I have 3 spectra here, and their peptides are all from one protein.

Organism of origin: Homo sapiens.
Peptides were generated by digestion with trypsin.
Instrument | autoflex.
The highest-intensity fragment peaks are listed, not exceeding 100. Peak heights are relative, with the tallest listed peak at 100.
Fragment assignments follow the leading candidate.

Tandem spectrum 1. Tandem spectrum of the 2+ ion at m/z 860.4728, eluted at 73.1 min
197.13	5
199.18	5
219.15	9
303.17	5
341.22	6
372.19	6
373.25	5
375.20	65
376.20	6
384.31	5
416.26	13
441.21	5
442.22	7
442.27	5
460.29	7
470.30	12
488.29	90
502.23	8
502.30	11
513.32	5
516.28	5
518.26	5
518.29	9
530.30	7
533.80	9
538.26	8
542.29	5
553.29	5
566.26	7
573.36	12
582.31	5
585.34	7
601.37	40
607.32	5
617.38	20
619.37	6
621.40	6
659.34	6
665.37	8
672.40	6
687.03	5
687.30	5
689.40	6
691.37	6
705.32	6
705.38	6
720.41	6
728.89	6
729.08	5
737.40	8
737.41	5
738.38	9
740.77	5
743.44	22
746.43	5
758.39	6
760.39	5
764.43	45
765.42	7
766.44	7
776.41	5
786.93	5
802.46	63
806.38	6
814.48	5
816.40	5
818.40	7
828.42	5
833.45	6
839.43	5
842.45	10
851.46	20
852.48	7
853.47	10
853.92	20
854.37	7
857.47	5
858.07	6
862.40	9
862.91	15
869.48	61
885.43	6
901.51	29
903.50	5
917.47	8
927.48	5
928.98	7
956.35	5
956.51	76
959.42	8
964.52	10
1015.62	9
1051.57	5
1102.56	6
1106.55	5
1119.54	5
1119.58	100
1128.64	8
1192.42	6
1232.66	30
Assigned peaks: 416.26 (y3 +IQR); 530.30 (y4 +N); 659.34 (y5 +E); 869.48 (y7 +PI); 956.51 (y8 +S); 1119.58 (y9 +Y); 1232.66 (y10 +L); 737.41 (y12^2+ +QL); 786.93 (y13^2+ +V); 375.20 (b3 +FVQ); 488.29 (b4 +L); 601.37 (b5 +L); 764.43 (b6 +Y); 851.46 (b7 +S); 1102.56 (y9-17); 728.89 (y12-17^2+); 833.45 (b7-18); 219.15 (a2); 460.29 (a4); 341.22 (internal VQL); 518.29 (internal QLLY)
Proposed peptides:
1. FVQLLYSPIENIQR - near certain

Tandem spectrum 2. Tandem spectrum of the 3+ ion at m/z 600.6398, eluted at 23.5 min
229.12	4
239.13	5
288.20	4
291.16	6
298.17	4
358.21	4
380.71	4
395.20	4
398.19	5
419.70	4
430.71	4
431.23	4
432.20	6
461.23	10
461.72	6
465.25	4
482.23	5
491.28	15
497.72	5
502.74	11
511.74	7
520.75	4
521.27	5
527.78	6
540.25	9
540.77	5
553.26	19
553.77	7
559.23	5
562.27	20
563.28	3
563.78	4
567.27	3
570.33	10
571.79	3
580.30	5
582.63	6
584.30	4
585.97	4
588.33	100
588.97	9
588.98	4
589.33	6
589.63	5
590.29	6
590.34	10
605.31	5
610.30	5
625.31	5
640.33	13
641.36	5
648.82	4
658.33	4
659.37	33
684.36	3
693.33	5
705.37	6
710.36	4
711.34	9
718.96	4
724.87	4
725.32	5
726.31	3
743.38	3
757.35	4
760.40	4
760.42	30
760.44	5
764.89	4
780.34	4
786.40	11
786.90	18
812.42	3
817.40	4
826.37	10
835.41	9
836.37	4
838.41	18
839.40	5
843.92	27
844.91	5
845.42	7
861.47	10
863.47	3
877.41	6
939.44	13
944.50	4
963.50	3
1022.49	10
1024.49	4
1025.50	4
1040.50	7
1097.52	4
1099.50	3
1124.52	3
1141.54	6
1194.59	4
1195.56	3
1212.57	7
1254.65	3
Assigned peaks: 291.16 (y3 +SGK); 491.28 (y5 +SL); 588.33 (y6 +P); 659.37 (y7 +A); 760.42 (y8 +T); 380.71 (y8^2+); 861.47 (y9 +T); 431.23 (y9^2+); 786.40 (y17^2+); 843.92 (y18^2+ +D); 229.12 (b2 +LD); 710.36 (b7); 838.41 (b9 +GA); 419.70 (b9^2+); 939.44 (b10 +T); 1040.50 (b11 +T); 520.75 (b11^2+); 1141.54 (b12 +T); 1212.57 (b13 +A); 570.33 (y6-18); 641.36 (y7-18); 944.50 (y10-18); 580.30 (y13-18^2+); 648.82 (y14-18^2+); 705.37 (y15-18^2+); 835.41 (y18-17^2+); 605.31 (b6-18); 461.23 (b10-18^2+); 1022.49 (b11-18); 511.74 (b11-18^2+); 562.27 (b12-18^2+); 1194.59 (b13-18); 298.17 (internal PSL); 395.20 (internal SGIH); 786.90 (y17^2+ iso1)
Proposed peptides:
1. LDSGIHSGATTTAPSLSGK - near certain

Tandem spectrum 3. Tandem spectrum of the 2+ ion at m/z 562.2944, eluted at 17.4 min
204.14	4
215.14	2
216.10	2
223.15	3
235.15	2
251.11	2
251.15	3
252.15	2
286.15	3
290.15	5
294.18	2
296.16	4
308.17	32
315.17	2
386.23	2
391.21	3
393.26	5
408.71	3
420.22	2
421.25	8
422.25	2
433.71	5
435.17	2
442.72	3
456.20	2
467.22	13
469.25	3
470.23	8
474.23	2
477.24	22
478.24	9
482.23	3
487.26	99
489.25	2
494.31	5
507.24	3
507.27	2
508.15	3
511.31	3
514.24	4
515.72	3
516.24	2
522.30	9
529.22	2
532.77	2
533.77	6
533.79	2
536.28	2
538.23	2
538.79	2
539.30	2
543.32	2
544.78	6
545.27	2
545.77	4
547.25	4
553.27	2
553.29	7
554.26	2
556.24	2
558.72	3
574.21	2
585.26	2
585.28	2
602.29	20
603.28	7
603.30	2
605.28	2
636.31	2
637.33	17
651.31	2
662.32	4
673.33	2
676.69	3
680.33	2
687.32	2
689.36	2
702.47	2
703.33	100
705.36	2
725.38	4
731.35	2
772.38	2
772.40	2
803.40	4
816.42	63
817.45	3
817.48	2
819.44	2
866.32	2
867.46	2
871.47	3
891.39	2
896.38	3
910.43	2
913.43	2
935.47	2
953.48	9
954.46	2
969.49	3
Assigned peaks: 487.26 (y4); 602.29 (y5 +D); 703.33 (y6 +T); 816.42 (y7 +L); 408.71 (y7^2+); 953.48 (y8 +H); 477.24 (y8^2+); 533.79 (y9^2+ +L); 308.17 (b3 +GLH); 421.25 (b4 +L); 522.30 (b5 +T); 637.33 (b6 +D); 286.15 (y2-17); 469.25 (y4-18); 470.23 (y4-17); 585.26 (y5-17); 935.47 (y8-18); 803.40 (b8-18); 494.31 (a5); 553.29 (parent-18^2+); 215.14 (internal LT); 216.10 (internal SQ); 467.22 (internal HLTD)
Proposed peptides:
1. GLHLTDPSQR - near certain

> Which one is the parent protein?
Catenin beta-1 (CTNNB1, P35222).

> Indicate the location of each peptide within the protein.
LDSGIHSGATTTAPSLSGK (31-49), GLHLTDPSQR (367-376), FVQLLYSPIENIQR (599-612).

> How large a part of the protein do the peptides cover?
Coverage: 43 of 781 residues, 6%.